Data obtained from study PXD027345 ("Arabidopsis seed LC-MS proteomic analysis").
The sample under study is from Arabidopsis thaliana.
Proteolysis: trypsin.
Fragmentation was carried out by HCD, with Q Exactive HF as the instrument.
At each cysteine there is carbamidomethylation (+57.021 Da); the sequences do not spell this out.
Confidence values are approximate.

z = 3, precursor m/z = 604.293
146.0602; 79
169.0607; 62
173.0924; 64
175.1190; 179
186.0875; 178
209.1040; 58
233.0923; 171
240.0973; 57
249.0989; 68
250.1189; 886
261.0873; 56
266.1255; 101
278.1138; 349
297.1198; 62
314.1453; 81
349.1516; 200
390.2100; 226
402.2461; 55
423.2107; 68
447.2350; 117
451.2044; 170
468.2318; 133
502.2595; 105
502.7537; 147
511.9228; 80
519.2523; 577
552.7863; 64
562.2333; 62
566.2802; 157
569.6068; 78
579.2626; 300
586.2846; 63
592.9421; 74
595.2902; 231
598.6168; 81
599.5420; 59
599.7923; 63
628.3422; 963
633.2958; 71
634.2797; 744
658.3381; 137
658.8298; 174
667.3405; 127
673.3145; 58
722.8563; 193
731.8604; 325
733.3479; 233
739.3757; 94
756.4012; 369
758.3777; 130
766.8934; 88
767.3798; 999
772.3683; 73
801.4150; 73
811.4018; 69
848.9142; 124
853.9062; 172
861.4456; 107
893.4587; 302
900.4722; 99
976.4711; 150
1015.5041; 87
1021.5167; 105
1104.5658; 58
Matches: {"NYAEQTKDKVN[Deamidated]EGASR": "confident"}
Modifications: deamidation on N11
Elemental formula: C74H119N23O30
Theoretical neutral mass: 1809.8493 Da
Explained intensity: 54%
Measured neutral mass: 1809.857 Da
Ions assigned: 175.1190 (y1), 250.1189 (a2), 261.0873 (b2-NH3), 278.1138 (b2), 349.1516 (b3), 390.2100 (y4), 511.9228 (y14+++), 519.2523 (y5), 552.7863 (y10++), 566.2802 (y15+++), 598.6168 (precursor-NH3+++), 634.2797 (y6), 658.3381 (y12-H2O++), 658.8298 (y12-NH3++), 667.3405 (y12++), 722.8563 (y13-H2O++), 731.8604 (y13++), 733.3479 (y7), 758.3777 (y14-H2O++), 767.3798 (y14++), 848.9142 (y15++), 861.4456 (y8), 976.4711 (y9), 1104.5658 (y10)